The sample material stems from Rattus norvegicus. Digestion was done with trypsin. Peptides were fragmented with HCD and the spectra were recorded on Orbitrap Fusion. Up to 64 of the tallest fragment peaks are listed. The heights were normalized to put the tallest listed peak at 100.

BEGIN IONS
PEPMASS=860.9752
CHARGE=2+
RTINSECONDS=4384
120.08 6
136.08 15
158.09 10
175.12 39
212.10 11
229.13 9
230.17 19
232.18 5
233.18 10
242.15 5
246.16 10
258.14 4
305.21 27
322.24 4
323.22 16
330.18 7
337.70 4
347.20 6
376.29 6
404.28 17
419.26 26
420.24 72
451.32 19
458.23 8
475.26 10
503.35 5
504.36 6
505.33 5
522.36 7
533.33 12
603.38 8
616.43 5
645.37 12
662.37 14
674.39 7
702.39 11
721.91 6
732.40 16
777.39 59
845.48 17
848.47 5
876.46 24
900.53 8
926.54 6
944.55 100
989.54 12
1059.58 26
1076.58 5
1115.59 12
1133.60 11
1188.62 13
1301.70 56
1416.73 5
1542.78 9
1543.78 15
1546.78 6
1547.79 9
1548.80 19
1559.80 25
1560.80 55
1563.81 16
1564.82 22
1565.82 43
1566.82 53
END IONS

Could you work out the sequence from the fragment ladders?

Charge 2+ and m/z 860.9752 put the neutral mass of the precursor at 1719.936 Da.

y-ion ladder, read starting at the C-terminus, from H2O plus a proton (19.018):
y1 175.12: +156.10 = R
y2 246.16: +71.04 = A
y3 347.20: +101.04 = T
y4 475.26: +128.06 = Q
y6 645.37: +170.11 = a gap that may be A + V, or G + L/I (this step gives no order)
y7 732.40: +87.03 = S
y8 845.48: +113.08 = L/I
y9 944.55: +99.07 = V
y10 1059.58: +115.03 = D
y11 1188.62: +129.04 = E
y12 1301.70: +113.08 = L/I
Final y -> MH+: 419.24 = D with the terminal +304.21

b ladder as read from the N-terminus, with a proton (1.007) as the base:
b1 420.24: +419.23 = D with the terminal +304.21
b2 533.33: +113.09 = L/I
b3 662.37: +129.04 = E
b4 777.39: +115.02 = D
b5 876.46: +99.07 = V
b6 989.54: +113.08 = L/I
b7 1076.58: +87.04 = S
b8 1133.60: +57.02 = G

b 1133.60 plus y 475.26 differs from the neutral mass plus two protons by 113.09 = L/I

This spectrum was matched to [TMTpro]-DIEDVLSGIQTAR, which has a computed mass of 1719.933 Da. These steps cannot tell L from I.

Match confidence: 99%
Peak assignments: 944.55 = y9 | 420.24 = b1 | 777.39 = b4 | 1301.70 = y12 | 175.12 = y1 | 305.21 = cleaved tag | 1059.58 = y10 | 876.46 = b5 | 845.48 = y8 | 732.40 = y7 | 662.37 = b3 | 1188.62 = y11 | 533.33 = b2 | 1115.59 = b8-18 | 645.37 = y6 | 989.54 = b6 | 1133.60 = b8 | 246.16 = y2 | 158.09 = y1-17 | 475.26 = y4 | 229.13 = y2-17 | 458.23 = y4-17 | 330.18 = y3-17 | 347.20 = y3 | 926.54 = y9-18 | 1076.58 = b7 | 505.33 = a2 | 848.47 = a5 | 242.15 = int. IQ | 258.14 = int. LSG